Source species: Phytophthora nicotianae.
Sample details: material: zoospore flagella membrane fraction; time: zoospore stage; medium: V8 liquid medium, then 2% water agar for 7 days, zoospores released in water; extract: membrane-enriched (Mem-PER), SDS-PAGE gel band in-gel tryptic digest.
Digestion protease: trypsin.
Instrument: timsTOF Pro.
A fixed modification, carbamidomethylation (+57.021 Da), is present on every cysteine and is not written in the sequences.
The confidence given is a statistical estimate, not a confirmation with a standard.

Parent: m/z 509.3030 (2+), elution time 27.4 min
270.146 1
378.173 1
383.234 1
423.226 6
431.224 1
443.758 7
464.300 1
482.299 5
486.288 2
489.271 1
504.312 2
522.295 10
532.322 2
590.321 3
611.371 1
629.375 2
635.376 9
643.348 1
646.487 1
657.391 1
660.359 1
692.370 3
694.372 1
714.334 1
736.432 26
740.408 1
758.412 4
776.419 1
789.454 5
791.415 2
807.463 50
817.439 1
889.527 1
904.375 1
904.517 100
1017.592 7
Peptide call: LPGLTFLEK
How sure: 80%
Next best: none found
Measured neutral mass: 1016.591 Da
Peaks accounted for: 904.517 -> y8+; 807.463 -> y7+; 1017.592 -> p+; 443.758 -> y8-H2O++; 789.454 -> y7-H2O+; 482.299 -> b5+; 629.375 -> b6+